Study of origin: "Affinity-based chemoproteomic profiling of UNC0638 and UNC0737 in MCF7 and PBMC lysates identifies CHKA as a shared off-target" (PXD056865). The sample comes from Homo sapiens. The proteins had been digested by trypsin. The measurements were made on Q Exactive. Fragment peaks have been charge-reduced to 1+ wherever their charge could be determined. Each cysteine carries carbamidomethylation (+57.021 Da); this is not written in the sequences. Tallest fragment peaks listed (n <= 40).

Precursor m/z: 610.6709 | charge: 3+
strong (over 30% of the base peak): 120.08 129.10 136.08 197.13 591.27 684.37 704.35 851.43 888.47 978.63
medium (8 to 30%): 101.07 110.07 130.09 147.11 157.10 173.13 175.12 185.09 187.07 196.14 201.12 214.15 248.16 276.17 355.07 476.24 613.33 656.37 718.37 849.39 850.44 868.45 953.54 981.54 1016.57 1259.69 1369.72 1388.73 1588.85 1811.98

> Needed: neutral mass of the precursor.
Applying (m/z − 1.00728) × 3 yields 1828.991 Da.

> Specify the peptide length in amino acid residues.
Number of residues: 17.

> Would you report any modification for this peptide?
No reportable modification.

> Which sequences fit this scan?
QISLEGSVKGIQNDLTK [0.99]

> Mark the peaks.
- 147.11: y1
- 248.16: y2
- 718.37: y6
- 888.47: y8
- 1016.57: y9
- 1259.69: y12
- 1388.73: y13
- 1588.85: y15
- 129.10: y1-H2O
- 130.09: y1-NH3
- 101.07: a1
- 214.15: a2